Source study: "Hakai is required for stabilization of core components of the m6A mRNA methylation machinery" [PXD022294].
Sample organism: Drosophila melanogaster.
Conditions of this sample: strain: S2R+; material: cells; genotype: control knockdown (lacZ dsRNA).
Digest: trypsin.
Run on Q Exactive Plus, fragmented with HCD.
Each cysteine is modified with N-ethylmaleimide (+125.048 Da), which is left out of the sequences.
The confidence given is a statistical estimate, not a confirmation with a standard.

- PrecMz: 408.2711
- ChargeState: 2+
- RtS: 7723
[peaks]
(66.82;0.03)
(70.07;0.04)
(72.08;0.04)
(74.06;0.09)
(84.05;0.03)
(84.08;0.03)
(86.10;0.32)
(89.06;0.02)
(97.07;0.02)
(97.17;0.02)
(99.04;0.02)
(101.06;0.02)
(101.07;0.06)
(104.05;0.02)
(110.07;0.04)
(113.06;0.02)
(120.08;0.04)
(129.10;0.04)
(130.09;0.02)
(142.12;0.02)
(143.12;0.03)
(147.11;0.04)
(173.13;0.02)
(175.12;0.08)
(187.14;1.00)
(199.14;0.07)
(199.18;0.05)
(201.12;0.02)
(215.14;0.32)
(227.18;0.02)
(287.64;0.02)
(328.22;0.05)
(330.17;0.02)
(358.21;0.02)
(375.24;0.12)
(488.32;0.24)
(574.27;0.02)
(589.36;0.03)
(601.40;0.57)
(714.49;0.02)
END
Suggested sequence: TLLLSIR (confidence 50%); or TLILSLR (confidence 50%)
Leucine and isoleucine cannot be told apart here.
Measured neutral mass: 814.528 Da
Marked peaks under the best match: a1 = 74.06, L/I immonium = 86.10, internal-LS-CO = 173.13, y1 = 175.12, a2 = 187.14, internal-LL-CO = 199.18, internal-LS = 201.12, b2 = 215.14, internal-LL = 227.18, b3 = 328.22, y3-NH3 = 358.21, y3 = 375.24, y4 = 488.32, y5 = 601.40, y6 = 714.49